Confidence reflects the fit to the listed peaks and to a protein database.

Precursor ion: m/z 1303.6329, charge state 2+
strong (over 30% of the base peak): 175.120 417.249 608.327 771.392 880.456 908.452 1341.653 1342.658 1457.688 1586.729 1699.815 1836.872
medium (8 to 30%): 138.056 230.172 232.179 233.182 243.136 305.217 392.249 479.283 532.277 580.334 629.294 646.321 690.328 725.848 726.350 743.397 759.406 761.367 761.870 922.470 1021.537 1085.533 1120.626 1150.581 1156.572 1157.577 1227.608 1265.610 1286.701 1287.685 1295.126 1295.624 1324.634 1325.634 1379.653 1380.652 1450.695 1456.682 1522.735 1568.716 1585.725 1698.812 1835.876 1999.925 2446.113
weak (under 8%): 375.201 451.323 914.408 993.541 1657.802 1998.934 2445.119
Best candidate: [TMTpro]-SSEYHLEDNAAYYLNDLER 0.99
Elemental formula: C108[13C]7H169N27[15N]2O40
Mass error: +9.8 ppm
Organism: Mus musculus
Measured neutral mass: 2605.251 Da
What each peak is: y1 175.120, y3 417.249, y4 532.277, y5 646.321, y6 759.406, y7 922.470, y8 1085.533, y9 1156.572, y10 1227.608, y11 1341.653, y12 1456.682, y13 1585.725, y14 1698.812, y15 1835.876, y16 1998.934, b1 392.249, b2 479.283, b3 608.327, b4 771.392, b5 908.452, b6 1021.537, b7 1150.581, b8 1265.610, b9 1379.653, b9^2+ 690.328, b10 1450.695, b10^2+ 725.848, b11^2+ 761.367, y5-NH3 629.294, y11-NH3 1324.634, a3 580.334, a4 743.397, a5 880.456, a6 993.541, prec-NH3^2+ 1295.126, LE internal 243.136, whole tag 305.217, b10^2+ iso1 726.350, y9 iso1 1157.577, prec-NH3^2+ iso1 1295.624, y11-NH3 iso1 1325.634, y11 iso1 1342.658, b9 iso1 1380.652, y12 iso1 1457.688

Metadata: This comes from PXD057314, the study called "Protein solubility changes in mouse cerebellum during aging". Organism of origin: Mus musculus. Sample conditions: run type: fraction series; material: cerebellum; fraction: 42. Protein cleavage by trypsin. The mass spectrometer used was Orbitrap Exploris 480, with HCD as the fragmentation method.